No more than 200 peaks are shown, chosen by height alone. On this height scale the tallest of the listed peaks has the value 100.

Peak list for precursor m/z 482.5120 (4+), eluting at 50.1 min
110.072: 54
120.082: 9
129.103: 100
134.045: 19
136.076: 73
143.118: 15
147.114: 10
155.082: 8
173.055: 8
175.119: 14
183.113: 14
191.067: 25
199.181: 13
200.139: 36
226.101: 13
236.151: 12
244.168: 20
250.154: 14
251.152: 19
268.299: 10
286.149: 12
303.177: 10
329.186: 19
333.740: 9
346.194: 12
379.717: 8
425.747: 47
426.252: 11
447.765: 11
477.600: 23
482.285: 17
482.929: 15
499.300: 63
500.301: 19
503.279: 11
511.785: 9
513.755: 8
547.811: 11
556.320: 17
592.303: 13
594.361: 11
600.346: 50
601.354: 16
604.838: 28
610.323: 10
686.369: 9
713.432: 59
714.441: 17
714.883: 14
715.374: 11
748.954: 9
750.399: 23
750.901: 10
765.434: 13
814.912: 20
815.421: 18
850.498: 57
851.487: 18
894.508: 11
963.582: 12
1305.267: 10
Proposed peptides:
1) VAKEAGYNMIHLTPVQR: very high
Elemental formula: C85H139N25O24S; Protein match: Glycogen debranching enzyme (AGL, A0A6J0UQ06); Location: 149-165; Taxon: Pogona vitticeps; Measured neutral mass: 1926.019 Da; Order taken from the database: V1-K3, P14-V15
Assigned peaks:
110.072  imm H
136.076  imm Y
143.118  a2+
175.119  y1+
200.139  int(AK)
250.154  y4++
251.152  int(IH)
286.149  y2-NH3+
303.177  y2+
329.186  int(AKE)
425.747  y7++
426.252  y7++ isotope
499.300  y4+
500.301  y4+ isotope
547.811  y9++
556.320  b6+
600.346  y5+
601.354  y5+ isotope
604.838  y10++
686.369  y11++
713.432  y6+
714.441  y6+ isotope
714.883  y12++
750.399  y13++
750.901  y13++ isotope
814.912  y14++
815.421  y14++ isotope
850.498  y7+
963.582  y8+

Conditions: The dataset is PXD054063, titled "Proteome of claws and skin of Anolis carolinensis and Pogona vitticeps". The study's record names Anolis carolinensis and Pogona vitticeps. The study tests whether genes linked to claws (hair keratin homologs and epidermal differentiation complex genes EDYM1 and EDCCs) are expressed as proteins in lizard claws. Claws or claw-bearing toes and skin of the green anole and bearded dragon were compared by shotgun proteomics. Digestion of the proteins employed trypsin. The measurements used Orbitrap Exploris 480 as the mass spectrometer and HCD for fragmentation.